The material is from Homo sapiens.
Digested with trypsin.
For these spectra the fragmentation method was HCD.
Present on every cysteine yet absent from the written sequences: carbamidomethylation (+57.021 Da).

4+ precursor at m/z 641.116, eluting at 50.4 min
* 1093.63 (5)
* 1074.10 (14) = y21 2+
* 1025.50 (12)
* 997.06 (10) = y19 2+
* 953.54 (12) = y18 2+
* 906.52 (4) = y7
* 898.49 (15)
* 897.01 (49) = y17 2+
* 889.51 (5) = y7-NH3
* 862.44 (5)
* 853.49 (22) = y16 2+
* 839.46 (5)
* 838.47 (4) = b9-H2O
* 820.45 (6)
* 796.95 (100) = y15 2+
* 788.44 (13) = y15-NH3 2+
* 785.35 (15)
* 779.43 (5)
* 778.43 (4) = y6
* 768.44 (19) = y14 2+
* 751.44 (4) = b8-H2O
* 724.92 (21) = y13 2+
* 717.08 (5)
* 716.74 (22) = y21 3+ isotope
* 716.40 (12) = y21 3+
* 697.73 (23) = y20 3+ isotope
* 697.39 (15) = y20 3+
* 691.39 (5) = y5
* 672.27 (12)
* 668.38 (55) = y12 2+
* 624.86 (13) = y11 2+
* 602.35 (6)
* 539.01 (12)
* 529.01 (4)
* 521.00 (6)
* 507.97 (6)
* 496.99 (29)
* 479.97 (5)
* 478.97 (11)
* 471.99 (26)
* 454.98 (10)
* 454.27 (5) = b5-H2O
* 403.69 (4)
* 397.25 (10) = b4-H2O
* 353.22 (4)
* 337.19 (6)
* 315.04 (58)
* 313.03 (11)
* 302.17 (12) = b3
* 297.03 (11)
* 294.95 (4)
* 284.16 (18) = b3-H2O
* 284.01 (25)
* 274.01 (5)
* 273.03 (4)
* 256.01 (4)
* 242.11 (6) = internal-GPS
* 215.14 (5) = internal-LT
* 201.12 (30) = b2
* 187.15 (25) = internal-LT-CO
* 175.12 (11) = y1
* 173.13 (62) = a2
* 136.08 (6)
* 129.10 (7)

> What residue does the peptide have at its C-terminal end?
Residue: arginine (R).

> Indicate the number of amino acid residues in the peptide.
It has 25 residues.

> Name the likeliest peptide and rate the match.
SLTLGPSLSLGSISGVSVKSEMKKR - 0.99

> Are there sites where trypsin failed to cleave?
3 missed: after K19, K23 and K24.

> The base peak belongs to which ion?
The peak at m/z 796.95 is y15 2+: the last 15 residues (GSISGVSVKSEMKKR), charge 2+.

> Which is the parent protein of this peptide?
Protein cordon-bleu (COBL, O75128), residues 276 to 300.